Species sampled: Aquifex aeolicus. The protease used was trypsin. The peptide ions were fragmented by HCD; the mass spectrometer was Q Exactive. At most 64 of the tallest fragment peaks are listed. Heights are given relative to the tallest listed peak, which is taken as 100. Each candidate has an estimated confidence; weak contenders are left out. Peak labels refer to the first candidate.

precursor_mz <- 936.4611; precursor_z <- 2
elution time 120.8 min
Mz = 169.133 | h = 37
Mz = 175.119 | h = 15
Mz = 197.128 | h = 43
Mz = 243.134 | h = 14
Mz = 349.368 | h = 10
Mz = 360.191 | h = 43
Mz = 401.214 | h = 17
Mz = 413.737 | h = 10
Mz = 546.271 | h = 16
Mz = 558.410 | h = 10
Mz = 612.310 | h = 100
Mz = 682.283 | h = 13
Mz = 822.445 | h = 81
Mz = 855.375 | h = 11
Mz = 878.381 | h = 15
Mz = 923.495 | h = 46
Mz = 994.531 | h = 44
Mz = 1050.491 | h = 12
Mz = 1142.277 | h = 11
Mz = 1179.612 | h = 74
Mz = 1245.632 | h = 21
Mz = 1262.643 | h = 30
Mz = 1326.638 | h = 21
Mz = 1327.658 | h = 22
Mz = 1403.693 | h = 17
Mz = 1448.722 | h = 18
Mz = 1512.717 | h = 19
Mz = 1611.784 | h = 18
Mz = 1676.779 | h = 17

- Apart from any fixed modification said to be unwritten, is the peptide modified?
  Modified: yes (oxidation on M5).

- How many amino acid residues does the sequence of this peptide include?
  16 residues long.

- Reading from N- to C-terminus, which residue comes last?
  R (arginine).

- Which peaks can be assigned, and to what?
  - y1, 175.119
- y3, 401.214
- y5, 612.310
- y7, 822.445
- y8, 923.495
- y9, 994.531
- y11, 1179.612
- y12, 1326.638
- y13, 1512.717
- b2, 197.128
- b3, 360.191
- b4, 546.271
- b7, 878.381
- y12-64, 1262.643
- y13-64, 1448.722
- y14-64, 1611.784
- a2, 169.133

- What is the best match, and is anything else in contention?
  PVYWM(ox)GQATPIPNPER (0.99)

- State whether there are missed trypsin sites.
  The peptide contains none.

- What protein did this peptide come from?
  Isocitrate dehydrogenase [NADP] (icd, O67480), residues 140 to 155.